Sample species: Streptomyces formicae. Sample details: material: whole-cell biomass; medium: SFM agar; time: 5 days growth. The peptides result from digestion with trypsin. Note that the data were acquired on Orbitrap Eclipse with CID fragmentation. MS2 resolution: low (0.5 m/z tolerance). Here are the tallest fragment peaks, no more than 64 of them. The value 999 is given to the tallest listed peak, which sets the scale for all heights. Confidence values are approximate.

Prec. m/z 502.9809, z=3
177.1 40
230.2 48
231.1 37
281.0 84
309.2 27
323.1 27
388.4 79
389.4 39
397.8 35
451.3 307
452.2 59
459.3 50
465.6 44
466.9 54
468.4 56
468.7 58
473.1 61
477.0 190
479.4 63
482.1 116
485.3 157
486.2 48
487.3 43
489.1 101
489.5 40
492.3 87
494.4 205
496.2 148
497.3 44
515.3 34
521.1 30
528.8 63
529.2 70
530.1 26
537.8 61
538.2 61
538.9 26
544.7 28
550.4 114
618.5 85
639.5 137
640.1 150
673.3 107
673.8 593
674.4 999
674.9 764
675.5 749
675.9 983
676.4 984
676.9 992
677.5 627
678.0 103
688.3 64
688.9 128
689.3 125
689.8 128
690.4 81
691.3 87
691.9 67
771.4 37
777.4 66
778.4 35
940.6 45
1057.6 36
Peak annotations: 451.3 [y1]; 550.4 [y2]; 528.8 [b6++]; 479.4 [b5++]; 452.2 [y1 isotope]; 397.8 [b4++]
Interpretation: [TMTpro]-RLYGYVK[TMTpro]
Reliability: 70%
Other possibilities: [TMTpro]-YVRAYVK[TMTpro] - 15%
The evidence is split between these peptides.
Neutral mass: 1505.921 Da